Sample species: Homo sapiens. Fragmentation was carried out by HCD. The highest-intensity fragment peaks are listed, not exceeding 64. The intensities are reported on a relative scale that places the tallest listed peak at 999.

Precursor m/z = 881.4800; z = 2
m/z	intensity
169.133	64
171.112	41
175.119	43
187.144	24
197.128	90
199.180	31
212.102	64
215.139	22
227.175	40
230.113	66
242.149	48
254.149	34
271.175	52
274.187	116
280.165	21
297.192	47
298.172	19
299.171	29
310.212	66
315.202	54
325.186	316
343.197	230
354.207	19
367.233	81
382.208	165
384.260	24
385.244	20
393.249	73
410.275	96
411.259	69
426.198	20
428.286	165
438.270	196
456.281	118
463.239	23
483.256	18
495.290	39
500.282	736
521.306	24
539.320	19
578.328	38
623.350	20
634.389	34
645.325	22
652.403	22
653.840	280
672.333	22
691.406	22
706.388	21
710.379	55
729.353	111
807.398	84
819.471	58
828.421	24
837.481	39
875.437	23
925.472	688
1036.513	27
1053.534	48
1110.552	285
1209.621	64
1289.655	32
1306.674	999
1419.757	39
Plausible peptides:
1. LGATLPVGQPVGGDPEVR (secure)
Mods: none | Chemical formula: C77H128N22O25 | Intensity explained: 89% | Taxon: Homo sapiens | Order taken from the database: L1-G2, G13-D14, P15-E16
Peak annotations:
m/z 169.133: int PV-CO
m/z 171.112: b2
m/z 175.119: y1
m/z 187.144: int TL-CO
m/z 197.128: int PV
m/z 212.102: int GAT-H2O
m/z 215.139: int TL
m/z 230.113: int GAT
m/z 242.149: b3
m/z 254.149: int PVG
m/z 274.187: y2
m/z 310.212: int LPV
m/z 315.202: a4
m/z 325.186: b4-H2O
m/z 343.197: b4
m/z 367.233: int LPVG
m/z 382.208: int PVGQ
m/z 411.259: int TLPV
m/z 426.198: int PVGGD
m/z 428.286: a5
m/z 438.270: b5-H2O
m/z 456.281: b5
m/z 463.239: y9++
m/z 483.256: y4-NH3
m/z 500.282: y4
m/z 578.328: int PVGQPV
m/z 634.389: b7-H2O
m/z 645.325: y13-NH3++
m/z 652.403: b7
m/z 653.840: y13++
m/z 672.333: y6
m/z 691.406: b8-H2O
m/z 710.379: y14++
m/z 729.353: y7
m/z 819.471: b9-H2O
m/z 828.421: y8
m/z 837.481: b9
m/z 925.472: y9
m/z 1036.513: y10-NH3
m/z 1053.534: y10
m/z 1110.552: y11
m/z 1209.621: y12
m/z 1289.655: y13-NH3
m/z 1306.674: y13
m/z 1419.757: y14